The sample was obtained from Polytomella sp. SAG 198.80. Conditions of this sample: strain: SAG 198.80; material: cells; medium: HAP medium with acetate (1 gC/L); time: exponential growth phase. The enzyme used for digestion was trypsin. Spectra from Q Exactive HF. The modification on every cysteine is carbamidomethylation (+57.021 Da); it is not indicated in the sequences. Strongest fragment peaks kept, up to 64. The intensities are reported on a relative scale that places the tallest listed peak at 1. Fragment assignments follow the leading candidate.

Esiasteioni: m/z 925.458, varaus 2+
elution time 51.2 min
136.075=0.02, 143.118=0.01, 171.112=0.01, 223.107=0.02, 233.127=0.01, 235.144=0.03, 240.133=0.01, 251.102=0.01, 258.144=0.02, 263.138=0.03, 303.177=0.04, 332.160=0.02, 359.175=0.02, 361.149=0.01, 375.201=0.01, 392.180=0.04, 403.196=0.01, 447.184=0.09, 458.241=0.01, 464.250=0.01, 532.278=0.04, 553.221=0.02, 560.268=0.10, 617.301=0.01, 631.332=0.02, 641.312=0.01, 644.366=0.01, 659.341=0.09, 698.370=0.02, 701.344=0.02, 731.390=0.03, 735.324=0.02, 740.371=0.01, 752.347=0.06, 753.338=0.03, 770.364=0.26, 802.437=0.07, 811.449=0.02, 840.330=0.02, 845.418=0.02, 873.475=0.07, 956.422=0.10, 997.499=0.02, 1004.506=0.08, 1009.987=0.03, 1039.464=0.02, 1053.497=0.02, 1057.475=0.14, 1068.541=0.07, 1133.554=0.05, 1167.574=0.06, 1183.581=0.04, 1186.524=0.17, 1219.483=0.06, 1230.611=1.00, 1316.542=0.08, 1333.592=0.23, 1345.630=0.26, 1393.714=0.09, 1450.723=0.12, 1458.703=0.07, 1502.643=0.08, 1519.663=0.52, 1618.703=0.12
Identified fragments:
m/z 303.177: y2 +QR
m/z 644.366: y5 +LLD
m/z 731.390: y6 +S
m/z 802.437: y7 +A
m/z 873.475: y8 +A
m/z 1004.506: y9 +M
m/z 1133.554: y10 +E
m/z 1230.611: y11 +P
m/z 1345.630: y12 +D
m/z 1458.703: y13 +L
m/z 263.138: b2 +YV
m/z 392.180: b3 +E
m/z 235.144: a2
m/z 361.149: int MAAS
m/z 136.075: Imm-Y
Shortlist:
1. YVELDPEMAASLLDQR: 99%
PTMs: none
Chemical formula: C80H128N20O28S
Explained intensity: 38%
Bonds covered: 11 of 15
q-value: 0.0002
Precursor neutral mass: 1848.901 Da